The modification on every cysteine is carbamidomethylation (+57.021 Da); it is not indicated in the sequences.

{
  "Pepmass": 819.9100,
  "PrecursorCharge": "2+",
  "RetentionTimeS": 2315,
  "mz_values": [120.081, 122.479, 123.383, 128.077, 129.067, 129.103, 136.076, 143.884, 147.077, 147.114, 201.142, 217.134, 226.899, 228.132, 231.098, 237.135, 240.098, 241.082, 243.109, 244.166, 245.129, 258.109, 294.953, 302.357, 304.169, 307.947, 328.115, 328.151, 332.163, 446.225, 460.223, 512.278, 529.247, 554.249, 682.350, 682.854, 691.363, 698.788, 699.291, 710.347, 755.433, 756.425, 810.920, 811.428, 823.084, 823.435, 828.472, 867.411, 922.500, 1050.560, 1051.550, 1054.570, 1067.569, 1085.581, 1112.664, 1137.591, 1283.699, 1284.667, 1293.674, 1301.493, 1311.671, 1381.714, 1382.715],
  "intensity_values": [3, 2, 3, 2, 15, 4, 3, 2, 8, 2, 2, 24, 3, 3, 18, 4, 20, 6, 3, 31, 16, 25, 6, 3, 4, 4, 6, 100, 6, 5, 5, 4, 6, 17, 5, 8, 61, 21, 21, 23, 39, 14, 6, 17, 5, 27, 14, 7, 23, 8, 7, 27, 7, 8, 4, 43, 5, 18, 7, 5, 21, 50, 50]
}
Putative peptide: EQPFSQVLRPEPPD
ID confidence: very high, 99%
Modifications: none
Calculated mass: 1637.8049 Da
Mass error: +0.3 ppm
Cleavages seen: 10 of 13
Protein: Protein FAM53C (FAM53C, Q9NYF3)
Residues: 89-102
Precursor neutral mass: 1637.805 Da
Residues whose order the peaks leave open: E1-Q2, P10-E11, P13-D14
Assigned peaks: {"120.081": "F immonium", "217.134": "int. PF-CO", "231.098": "y2", "240.098": "b2-H2O", "241.082": "b2-NH3", "245.129": "int. PF", "258.109": "b2", "328.151": "y3", "332.163": "int. PFS", "460.223": "int. QPFS", "554.249": "y5", "682.350": "y12-H2O(2+)", "682.854": "y12-NH3(2+)", "691.363": "y12(2+)", "710.347": "y6", "823.435": "y7", "922.500": "y8", "1050.560": "y9", "1067.569": "b9-H2O", "1085.581": "b9", "1137.591": "y10", "1284.667": "y11", "1293.674": "b11-H2O", "1311.671": "b11", "1381.714": "y12", "1382.715": "y12 isotope"}

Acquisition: The sample was sourced from Homo sapiens. Which fragmentation method? HCD.